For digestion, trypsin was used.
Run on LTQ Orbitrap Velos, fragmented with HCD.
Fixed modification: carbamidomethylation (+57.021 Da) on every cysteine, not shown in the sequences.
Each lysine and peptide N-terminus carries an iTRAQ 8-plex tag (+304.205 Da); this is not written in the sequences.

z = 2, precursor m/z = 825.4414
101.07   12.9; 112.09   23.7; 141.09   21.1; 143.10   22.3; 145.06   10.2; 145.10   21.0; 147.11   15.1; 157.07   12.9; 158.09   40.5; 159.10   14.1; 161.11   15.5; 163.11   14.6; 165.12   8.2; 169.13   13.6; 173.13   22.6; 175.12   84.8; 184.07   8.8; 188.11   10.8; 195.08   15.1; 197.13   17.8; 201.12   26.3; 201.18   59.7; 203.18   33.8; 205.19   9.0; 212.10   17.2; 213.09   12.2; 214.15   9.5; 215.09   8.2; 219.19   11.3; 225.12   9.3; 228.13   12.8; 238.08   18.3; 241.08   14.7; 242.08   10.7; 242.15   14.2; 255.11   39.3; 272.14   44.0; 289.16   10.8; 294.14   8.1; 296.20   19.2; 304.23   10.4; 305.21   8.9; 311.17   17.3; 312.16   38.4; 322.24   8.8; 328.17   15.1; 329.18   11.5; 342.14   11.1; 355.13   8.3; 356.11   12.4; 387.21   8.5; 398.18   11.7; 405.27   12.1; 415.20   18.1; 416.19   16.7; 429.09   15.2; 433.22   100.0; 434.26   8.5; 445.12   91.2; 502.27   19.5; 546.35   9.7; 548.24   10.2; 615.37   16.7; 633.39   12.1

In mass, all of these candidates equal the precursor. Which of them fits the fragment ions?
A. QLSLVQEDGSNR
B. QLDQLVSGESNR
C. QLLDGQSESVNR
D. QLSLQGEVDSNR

The answer is A. Totals of matched b and y ions: 6 for A, 3 for B, 3 for C and 4 for D.

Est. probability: 99%
What each peak is:
y4	433.22
y1	175.12
y2-17	272.14
y1-17	158.09
imm R-17	112.09
y4-18	415.20
y4-17	416.19
b3-18	615.37
imm Q	101.07
a1	405.27
b3	633.39
y2	289.16
y5	548.24
b2	546.35
intact tag	305.21